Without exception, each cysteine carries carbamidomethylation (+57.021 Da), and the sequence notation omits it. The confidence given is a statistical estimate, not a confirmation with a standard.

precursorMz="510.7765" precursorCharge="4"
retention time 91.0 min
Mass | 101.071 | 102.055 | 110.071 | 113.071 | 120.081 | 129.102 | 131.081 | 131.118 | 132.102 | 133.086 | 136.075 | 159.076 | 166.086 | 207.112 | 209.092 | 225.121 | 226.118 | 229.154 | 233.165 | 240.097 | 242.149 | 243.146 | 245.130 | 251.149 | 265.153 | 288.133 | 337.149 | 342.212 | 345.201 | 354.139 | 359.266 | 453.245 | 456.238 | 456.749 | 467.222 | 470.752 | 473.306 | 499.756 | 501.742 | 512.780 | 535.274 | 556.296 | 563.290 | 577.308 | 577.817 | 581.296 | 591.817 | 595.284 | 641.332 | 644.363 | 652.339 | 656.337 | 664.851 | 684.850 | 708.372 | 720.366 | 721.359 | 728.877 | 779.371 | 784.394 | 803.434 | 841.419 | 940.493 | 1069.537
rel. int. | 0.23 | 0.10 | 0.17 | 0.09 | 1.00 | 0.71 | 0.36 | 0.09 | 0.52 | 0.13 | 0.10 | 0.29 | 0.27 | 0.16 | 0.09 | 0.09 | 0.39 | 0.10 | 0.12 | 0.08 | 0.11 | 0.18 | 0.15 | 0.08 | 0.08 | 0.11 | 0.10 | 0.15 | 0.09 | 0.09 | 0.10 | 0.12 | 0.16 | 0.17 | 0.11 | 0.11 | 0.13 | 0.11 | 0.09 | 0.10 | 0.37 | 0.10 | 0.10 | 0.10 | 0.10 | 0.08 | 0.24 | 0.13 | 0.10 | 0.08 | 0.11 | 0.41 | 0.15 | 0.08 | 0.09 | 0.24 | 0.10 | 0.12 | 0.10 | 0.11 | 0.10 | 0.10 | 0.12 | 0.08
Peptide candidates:
- ASFIERVHELEQQNKVL [99%]
Mods: none | Chemical formula: C90H146N26O28 | Calculated mass: 2039.0800 Da | Precursor error: -1.5 ppm | From protein: Neurofilament light polypeptide (NEFL, P07196) | Location: 102-118 | Organism: Homo sapiens | Observed mass: 2039.077 Da | Stretches of unproven order: A1-S2, F3-V7, K15-V16
Fragment matches: y1 132.10; y3 359.27; y4 473.31; b2 159.08; b7 803.43; b8 940.49; b8++ 470.75; b9 1069.54; b9++ 535.27; b10++ 591.82; b11++ 656.34; b12++ 720.37; b13++ 784.39; b14++ 841.42; b3-H2O 288.13; a2 131.08; int(NK) 243.15; int(NKV) 342.21; imm. Q 101.07; imm. E 102.06; imm. H 110.07; imm. F 120.08

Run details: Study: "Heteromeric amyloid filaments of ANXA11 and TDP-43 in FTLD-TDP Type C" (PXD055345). Sample source (organism): Homo sapiens. Sample conditions: material: prefrontal cortex, sarkosyl-insoluble filament extract; clinical group: FTLD-TDP type C; extract: sarkosyl-insoluble, chymotrypsin digest; fraction: 4. Proteins were subjected to digestion with chymotrypsin. Recorded with HCD fragmentation (instrument: Q Exactive Plus).